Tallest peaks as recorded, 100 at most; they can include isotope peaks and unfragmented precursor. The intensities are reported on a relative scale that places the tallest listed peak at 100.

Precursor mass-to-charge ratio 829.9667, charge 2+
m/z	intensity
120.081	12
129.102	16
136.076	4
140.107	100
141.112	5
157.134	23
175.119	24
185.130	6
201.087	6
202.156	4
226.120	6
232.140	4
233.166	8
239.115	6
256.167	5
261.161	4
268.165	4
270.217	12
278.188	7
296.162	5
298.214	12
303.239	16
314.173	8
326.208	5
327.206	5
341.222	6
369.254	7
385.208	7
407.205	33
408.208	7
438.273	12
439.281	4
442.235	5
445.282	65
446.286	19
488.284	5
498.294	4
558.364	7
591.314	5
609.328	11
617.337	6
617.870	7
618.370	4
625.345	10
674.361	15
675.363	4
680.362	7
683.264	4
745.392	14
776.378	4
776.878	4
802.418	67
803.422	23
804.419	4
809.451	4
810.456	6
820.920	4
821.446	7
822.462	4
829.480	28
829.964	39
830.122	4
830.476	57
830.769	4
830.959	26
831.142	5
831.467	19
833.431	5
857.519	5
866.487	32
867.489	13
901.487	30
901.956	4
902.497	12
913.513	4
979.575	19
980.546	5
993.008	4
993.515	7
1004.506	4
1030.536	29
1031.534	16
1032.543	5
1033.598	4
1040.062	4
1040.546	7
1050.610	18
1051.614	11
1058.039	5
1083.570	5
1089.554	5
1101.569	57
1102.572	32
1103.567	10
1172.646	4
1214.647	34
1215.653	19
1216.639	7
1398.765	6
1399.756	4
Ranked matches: {"FLK[Propionyl]IAEVGAGGNK[Propionyl]SR": "high, 90%"}
Chemical formula: C74H123N21O22
Precursor error: +2.2 ppm
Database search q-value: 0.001
Observed mass: 1657.919 Da
Explained peaks: 802.42: y_8 | 445.28: b_3 | 1101.57: y_11 | 829.96: parent++ | 1214.65: y_12 | 1102.57: y_11 M+1 | 901.49: y_9 | 1030.54: y_10 | 175.12: y_1 | 803.42: y_8 M+1 | 446.29: b_3 M+1 | 1215.65: y_12 M+1 | 1031.53: y_10 M+1 | 674.36: y_6 | 745.39: y_7 | 120.08: immonium F | 902.50: y_9 M+1 | 1103.57: y_11 M+2 | 314.17: internal-IAE | 233.17: a_2 | 821.45: parent-NH3++ | 558.36: b_4 | 369.25: internal-K[Propionyl]IA | 1398.77: y_13 | 617.34: y_5 | 442.24: y_9-H2O++ | 1032.54: y_10 M+2 | 1083.57: y_11-H2O | 296.16: internal-IAE-H2O | 857.52: b_7 | 261.16: b_2 | 675.36: y_6 M+1 | 804.42: y_8 M+2 | 498.29: internal-K[Propionyl]IAE

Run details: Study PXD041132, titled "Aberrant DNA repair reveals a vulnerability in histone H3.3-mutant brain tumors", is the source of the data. The biological source of the sample is Homo sapiens. Recorded for this sample: strain: U2OS; material: cells (histone gel bands from total extract). Protein cleavage by trypsin. Spectra from Q Exactive HF, fragmentation method HCD.